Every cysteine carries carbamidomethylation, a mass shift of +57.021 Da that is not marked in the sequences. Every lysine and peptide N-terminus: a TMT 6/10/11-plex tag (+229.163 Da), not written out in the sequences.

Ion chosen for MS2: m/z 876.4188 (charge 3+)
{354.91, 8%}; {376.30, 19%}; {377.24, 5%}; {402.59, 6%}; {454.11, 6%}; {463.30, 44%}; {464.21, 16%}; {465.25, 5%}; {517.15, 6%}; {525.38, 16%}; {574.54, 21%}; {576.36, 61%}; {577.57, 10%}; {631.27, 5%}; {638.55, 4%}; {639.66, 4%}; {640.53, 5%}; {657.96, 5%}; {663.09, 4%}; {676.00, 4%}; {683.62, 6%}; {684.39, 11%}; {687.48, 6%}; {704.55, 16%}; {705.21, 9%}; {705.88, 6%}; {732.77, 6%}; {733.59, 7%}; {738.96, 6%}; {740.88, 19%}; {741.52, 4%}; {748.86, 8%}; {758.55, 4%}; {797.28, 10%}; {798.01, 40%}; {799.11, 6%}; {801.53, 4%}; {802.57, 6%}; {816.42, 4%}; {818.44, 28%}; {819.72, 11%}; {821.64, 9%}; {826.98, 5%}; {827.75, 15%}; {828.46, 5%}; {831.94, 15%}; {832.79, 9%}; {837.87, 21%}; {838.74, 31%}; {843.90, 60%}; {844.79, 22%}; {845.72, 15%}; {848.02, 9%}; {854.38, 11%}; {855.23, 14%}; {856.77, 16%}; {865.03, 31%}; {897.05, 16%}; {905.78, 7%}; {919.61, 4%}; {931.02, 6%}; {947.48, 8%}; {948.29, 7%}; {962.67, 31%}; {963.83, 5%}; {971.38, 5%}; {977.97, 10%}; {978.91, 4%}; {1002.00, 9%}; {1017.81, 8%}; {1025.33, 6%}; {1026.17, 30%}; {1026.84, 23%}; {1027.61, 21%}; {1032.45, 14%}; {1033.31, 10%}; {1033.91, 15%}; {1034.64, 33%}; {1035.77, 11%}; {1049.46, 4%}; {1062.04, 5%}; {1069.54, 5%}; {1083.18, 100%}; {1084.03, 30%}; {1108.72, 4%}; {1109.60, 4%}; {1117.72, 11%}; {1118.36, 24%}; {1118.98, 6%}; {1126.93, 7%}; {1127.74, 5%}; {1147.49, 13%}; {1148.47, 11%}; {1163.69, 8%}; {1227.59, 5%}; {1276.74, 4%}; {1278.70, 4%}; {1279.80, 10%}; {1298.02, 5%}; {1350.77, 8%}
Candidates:
1. SHNAS[+79.9663]IIDMGEESENQLSK (likely, 80%)
2. S[+79.9663]HNASIIDMGEESENQLSK (long shot, 15%)
These differ only in where the modification sits.
Organism: Mus musculus
Observed mass: 2626.235 Da
Fragment ions, taking the likeliest candidate: {"354.91": "b5-H3PO4²⁺", "376.30": "y1", "377.24": "y1 13C", "463.30": "y2", "464.21": "y2 13C", "525.38": "b8-H3PO4²⁺", "574.54": "b8²⁺", "576.36": "y3", "687.48": "y4-NH3", "704.55": "y4", "740.88": "y11²⁺", "797.28": "b12²⁺", "818.44": "y5", "831.94": "b13-H2O²⁺", "843.90": "p-H3PO4³⁺", "855.23": "y13²⁺", "856.77": "b14-H3PO4²⁺", "919.61": "b6", "947.48": "y6", "962.67": "b15²⁺", "1026.17": "b16²⁺", "1032.45": "b7", "1033.31": "b7 13C", "1033.91": "b17-H3PO4²⁺", "1034.64": "y7", "1035.77": "y7 13C", "1049.46": "b8-H3PO4", "1083.18": "b17²⁺", "1117.72": "b18-H2O²⁺", "1147.49": "b8", "1148.47": "b8 13C", "1163.69": "y8", "1278.70": "b9"}

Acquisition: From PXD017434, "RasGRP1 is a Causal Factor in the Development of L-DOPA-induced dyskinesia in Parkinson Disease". The sample was prepared from Mus musculus. The study asks how striatal RasGRP1 contributes to L-DOPA-induced dyskinesia in a 6-hydroxydopamine lesioned mouse model of Parkinson disease. Striatum from wild type and RasGRP1 knockout mice treated with L-DOPA was analysed by TMT-labelled phosphoproteomics, with both genotypes multiplexed in each plex. Striatum lysed in RIPA, acetone precipitated, reduced/alkylated, trypsin digested, TMT labelled and pooled; phosphopeptides enriched with Fe-NTA; nanoLC on PepMap C18 (240 min gradient), Orbitrap Fusion SPS-MS3. Sample details: material: striatum; treatment: L-DOPA; extract: phosphopeptide enrichment (Fe-NTA). Enzymatic digestion was performed using trypsin. The measurements used Orbitrap Fusion as the mass spectrometer and CID for fragmentation. Fragments were measured at unit resolution, so match them within 0.5 m/z.